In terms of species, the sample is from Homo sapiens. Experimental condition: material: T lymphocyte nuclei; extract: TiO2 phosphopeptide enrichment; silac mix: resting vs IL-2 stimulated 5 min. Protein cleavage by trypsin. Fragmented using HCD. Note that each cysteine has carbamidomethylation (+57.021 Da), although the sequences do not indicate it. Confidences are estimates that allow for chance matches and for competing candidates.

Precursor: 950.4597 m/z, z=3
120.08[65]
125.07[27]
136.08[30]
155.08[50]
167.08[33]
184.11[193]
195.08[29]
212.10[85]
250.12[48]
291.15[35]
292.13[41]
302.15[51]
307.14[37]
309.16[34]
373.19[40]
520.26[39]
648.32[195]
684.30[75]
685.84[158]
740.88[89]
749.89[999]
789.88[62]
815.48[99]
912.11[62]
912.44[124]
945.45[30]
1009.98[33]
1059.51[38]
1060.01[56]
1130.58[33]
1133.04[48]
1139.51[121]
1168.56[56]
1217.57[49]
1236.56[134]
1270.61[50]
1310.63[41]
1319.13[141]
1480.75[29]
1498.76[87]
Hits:
1) NPPGFAFVEFEDPRDAEDAVRGLDGK as its M+1 isotope [good, 90%]
Intensity explained: 77%
Source protein: Serine/arginine-rich splicing factor 7 (SRSF7, Q16629)
Protein's organism: Homo sapiens
Measured neutral mass: 2848.357 Da (M+1 peak)
Ion assignments:
120.08[65] immonium F
125.07[27] unassigned
136.08[30] unassigned
155.08[50] internal PG
167.08[33] unassigned
184.11[193] a2
195.08[29] b2-NH3
212.10[85] b2
250.12[48] unassigned
291.15[35] b3-H2O
292.13[41] b3-NH3
302.15[51] internal PGF
307.14[37] unassigned
309.16[34] b3
373.19[40] internal PGFA
520.26[39] internal PGFAF
648.32[195] unassigned
684.30[75] internal PRDAED
685.84[158] unassigned
740.88[89] y14-H2O(2+)
749.89[999] y14(2+)
789.88[62] unassigned
815.48[99] y8
912.11[62] y25(3+)
912.44[124] y25(3+) isotope
945.45[30] y17(2+)
1009.98[33] y18(2+)
1059.51[38] y19(2+)
1060.01[56] y19(2+) isotope
1130.58[33] y11
1133.04[48] y20(2+)
1139.51[121] unassigned
1168.56[56] y21(2+)
1217.57[49] b11-H2O
1236.56[134] unassigned
1270.61[50] y23(2+)
1310.63[41] y24-NH3(2+)
1319.13[141] y24(2+)
1480.75[29] y14-H2O
1498.76[87] y14